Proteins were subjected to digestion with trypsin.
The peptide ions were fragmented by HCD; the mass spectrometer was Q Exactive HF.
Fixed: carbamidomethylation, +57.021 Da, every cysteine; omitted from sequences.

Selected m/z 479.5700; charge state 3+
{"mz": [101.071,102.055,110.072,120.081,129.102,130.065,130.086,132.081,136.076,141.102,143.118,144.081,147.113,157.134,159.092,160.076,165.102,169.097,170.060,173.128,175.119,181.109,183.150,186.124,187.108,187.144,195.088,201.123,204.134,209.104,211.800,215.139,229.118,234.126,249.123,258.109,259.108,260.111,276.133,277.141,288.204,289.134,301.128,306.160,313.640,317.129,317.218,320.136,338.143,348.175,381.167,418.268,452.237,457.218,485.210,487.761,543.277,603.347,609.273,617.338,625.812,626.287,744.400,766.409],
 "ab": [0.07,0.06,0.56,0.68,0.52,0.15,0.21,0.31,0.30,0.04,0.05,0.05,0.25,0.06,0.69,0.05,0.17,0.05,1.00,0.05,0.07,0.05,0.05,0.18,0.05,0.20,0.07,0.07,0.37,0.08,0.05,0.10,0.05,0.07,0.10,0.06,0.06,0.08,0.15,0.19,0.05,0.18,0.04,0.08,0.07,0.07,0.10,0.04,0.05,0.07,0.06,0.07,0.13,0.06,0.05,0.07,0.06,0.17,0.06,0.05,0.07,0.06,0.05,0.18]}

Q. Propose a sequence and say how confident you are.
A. WFEAHYGQTLGK (prob. 99%)

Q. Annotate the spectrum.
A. 147.113 is y1 | 204.134 is y2 | 317.218 is y3 | 418.268 is y4 | 603.347 is y6 | 766.409 is y7 | 452.237 is y8++ | 487.761 is y9++ | 625.812 is y11++ | 129.102 is y1-H2O | 130.086 is y1-NH3 | 186.124 is y2-H2O | 187.108 is y2-NH3 | 201.123 is y4-NH3++ | 543.277 is y10-H2O++ | 306.160 is a2 | 181.109 is AH-CO internal | 187.144 is TL-CO internal | 209.104 is AH internal | 215.139 is TL internal | 301.128 is HY internal | 320.136 is EAH-H2O internal | 338.143 is EAH internal | 101.071 is imm. Q | 102.055 is imm. E | 110.072 is imm. H | 120.081 is imm. F | 136.076 is imm. Y | 159.092 is imm. W

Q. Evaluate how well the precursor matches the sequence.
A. Compared with the calculated m/z (479.5701), the error amounts to -0.2 ppm.